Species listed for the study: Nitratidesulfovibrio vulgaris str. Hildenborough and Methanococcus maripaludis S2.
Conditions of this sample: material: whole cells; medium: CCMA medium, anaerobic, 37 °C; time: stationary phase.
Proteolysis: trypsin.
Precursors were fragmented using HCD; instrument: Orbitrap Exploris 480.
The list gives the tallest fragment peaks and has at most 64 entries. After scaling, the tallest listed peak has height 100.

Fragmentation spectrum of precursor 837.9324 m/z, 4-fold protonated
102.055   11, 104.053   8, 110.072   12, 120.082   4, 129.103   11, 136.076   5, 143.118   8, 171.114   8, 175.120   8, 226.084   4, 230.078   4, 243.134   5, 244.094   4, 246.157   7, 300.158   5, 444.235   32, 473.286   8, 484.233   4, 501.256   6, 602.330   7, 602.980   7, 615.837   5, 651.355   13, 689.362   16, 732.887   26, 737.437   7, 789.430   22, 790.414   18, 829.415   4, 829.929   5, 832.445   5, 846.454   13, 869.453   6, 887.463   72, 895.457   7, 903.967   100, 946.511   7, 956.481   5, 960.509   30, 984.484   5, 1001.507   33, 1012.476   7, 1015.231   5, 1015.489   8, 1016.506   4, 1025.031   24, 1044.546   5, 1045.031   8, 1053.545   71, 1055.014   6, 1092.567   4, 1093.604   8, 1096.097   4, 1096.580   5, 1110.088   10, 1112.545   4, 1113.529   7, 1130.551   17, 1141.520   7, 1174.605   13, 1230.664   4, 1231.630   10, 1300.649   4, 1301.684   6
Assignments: 903.97 b16^2, 887.46 y8, 1053.55 b19^2, 1001.51 y9, 444.24 y8^2, 960.51 b17^2, 732.89 b13^2, 1025.03 b18^2, 789.43 b14^2, 790.41 y7, 1130.55 y10, 689.36 y6, 846.45 b15^2, 651.36 b12^2, 1174.61 b21^2, 110.07 imm. H, 102.06 imm. E, 1110.09 b20^2, 1231.63 b22^2, 473.29 y4, 1093.60 b10, 175.12 y1, 171.11 b2, 1045.03 b19-NH3^2, 143.12 a2, 602.33 y5, 246.16 y2, 1113.53 y10-NH3, 895.46 b16-NH3^2, 602.98 b16^3, 737.44 b7, 501.26 y9^2, 869.45 y8-H2O, 615.84 b11^2, 136.08 imm. Y, 243.13 internal-IE, 300.16 internal-IEG, 984.48 y9-NH3, 244.09 internal-DQ, 1300.65 y12, 1230.66 b11, 829.42 y15^2, 230.08 internal-ND, 1112.55 y10-H2O
First choice: VARPVVDQLDHAYLNDIEGLENPTSENIAR
Estimated probability: 99%
PTMs: none | Theoretical neutral mass: 3347.6746 Da | Precursor mass error: +7.7 ppm | Matched intensity: 86% | Bond coverage: 21 of 29 | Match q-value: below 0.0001 | Measured neutral mass: 3347.700 Da | Stretches of unproven order: V1-A2, R3-D7, Q8-D10, N27-I28